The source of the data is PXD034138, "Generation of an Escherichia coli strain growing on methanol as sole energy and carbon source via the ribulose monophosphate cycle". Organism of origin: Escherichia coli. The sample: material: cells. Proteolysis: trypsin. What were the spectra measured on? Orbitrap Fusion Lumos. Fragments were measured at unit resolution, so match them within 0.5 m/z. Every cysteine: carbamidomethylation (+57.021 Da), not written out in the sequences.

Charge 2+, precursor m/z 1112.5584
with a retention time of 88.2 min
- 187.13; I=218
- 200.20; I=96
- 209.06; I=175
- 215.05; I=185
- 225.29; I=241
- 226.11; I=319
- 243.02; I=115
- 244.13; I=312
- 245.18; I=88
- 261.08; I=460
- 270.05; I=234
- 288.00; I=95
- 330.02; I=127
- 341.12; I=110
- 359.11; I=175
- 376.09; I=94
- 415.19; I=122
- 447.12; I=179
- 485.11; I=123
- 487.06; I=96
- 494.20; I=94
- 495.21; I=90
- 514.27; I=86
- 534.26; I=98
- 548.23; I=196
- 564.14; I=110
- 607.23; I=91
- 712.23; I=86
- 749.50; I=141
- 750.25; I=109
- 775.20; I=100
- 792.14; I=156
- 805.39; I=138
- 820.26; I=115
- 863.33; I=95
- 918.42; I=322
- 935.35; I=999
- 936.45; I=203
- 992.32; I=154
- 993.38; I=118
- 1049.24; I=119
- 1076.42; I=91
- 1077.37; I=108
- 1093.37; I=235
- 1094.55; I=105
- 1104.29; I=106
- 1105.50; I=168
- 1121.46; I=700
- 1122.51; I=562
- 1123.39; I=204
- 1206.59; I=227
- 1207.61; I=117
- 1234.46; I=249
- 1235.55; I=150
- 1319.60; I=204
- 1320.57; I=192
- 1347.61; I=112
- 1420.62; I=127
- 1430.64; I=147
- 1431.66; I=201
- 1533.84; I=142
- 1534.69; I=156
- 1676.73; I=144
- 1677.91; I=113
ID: RLYTTNADGELITIDTADNK
P(correct): 99%
Other contenders: none found
Modified residues: none
Formula: C94H154N26O36
Calculated mass: 2223.1019 Da
Mass error: +0.2 ppm
Source protein: Uncharacterized protein YncE (yncE, Q8X9X2)
Residues: 198-217
Species: Escherichia coli
Measured neutral mass: 2223.102 Da
Peaks accounted for: 261.08 y2, 376.09 y3, 447.12 y4, 548.23 y5, 270.05 b2, 534.26 b4, 820.26 b7, 935.35 b8, 992.32 b9, 1121.46 b10, 1234.46 b11, 1347.61 b12, 1676.73 b15, 243.02 y2-18, 244.13 y2-17, 359.11 y3-17, 415.19 b3-18, 918.42 b8-17, 1430.64 b13-18, 1431.66 b13-17, 607.23 a5, 1319.60 a12, 1420.62 a13, 936.45 b8 13C, 993.38 b9 13C, 1122.51 b10 13C, 1235.55 b11 13C, 1677.91 b15 13C